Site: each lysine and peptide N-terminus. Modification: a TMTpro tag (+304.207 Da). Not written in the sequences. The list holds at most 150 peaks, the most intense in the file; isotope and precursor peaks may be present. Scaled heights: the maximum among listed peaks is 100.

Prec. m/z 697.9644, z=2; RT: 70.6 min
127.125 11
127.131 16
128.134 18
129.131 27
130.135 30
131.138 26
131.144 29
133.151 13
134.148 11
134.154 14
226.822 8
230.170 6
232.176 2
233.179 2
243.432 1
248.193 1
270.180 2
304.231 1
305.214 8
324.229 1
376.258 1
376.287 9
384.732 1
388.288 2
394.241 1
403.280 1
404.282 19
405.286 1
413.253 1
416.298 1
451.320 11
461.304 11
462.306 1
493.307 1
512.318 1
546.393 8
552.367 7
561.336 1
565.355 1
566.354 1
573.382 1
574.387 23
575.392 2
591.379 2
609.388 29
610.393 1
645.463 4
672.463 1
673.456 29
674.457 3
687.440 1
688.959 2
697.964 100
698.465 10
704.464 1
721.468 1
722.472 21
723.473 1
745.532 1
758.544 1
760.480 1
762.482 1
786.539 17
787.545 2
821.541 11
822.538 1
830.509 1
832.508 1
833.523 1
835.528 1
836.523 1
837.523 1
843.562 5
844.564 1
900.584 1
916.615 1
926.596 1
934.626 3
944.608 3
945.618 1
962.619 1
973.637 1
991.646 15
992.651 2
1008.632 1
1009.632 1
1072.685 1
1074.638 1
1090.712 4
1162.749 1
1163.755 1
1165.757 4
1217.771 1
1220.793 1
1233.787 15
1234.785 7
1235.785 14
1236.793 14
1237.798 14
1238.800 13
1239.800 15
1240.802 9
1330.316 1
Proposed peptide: VGLVIGTK (99%)
Calculated monoisotopic mass: 1393.9154 Da
Mass error: -0.8 ppm
Matched intensity: 78%
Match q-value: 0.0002
Organism: Bdellovibrio bacteriovorus
Neutral mass: 1393.914 Da
Stretches of unproven order: none
Peaks accounted for:
- precursor 2+, 697.96
- tag reporter, 130.14
- b4, 673.46
- tag reporter, 131.14
- y3, 609.39
- tag reporter, 129.13
- tag reporter, 131.14
- b3, 574.39
- y4, 722.47
- b1, 404.28
- tag reporter, 128.13
- b5, 786.54
- tag reporter, 127.13
- y7, 991.65
- tag reporter, 134.15
- tag reporter, 133.15
- tag reporter, 134.15
- y1, 451.32
- tag reporter, 127.13
- y5, 821.54
- b2, 461.30
- precursor 2+ isotope, 698.47
- a1, 376.29
- whole tag, 305.21
- a3, 546.39
- y2, 552.37
- b6, 843.56
- a4, 645.46
- b7, 944.61
- y6, 934.63
- b4 isotope, 674.46
- b5 isotope, 787.55
- precursor-H2O 2+, 688.96
- y7 isotope, 992.65
- b3 isotope, 575.39
- y3-H2O, 591.38
- internal GLV, 270.18
- y4 isotope, 723.47
- y3 isotope, 610.39
- y6-H2O, 916.62
- a5, 758.54
- y4-H2O, 704.46
- b6 isotope, 844.56
- y5 isotope, 822.54
- y7-H2O, 973.64
- b7-H2O, 926.60
- b2 isotope, 462.31
- b1 isotope, 405.29
- b7 isotope, 945.62

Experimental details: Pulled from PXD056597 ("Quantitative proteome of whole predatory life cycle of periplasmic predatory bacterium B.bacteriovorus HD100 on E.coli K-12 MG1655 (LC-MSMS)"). The biological source of the sample is Bdellovibrio bacteriovorus HD100. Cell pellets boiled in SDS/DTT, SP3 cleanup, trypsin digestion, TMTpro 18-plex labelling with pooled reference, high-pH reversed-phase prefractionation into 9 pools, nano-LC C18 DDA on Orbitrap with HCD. Recorded for this sample: strain: HD100 and K-12 MG1655; material: cell pellet; genotype: wild type; medium: Ca/HEPES buffer. The sample was digested using trypsin. Instrument: Orbitrap Fusion Lumos.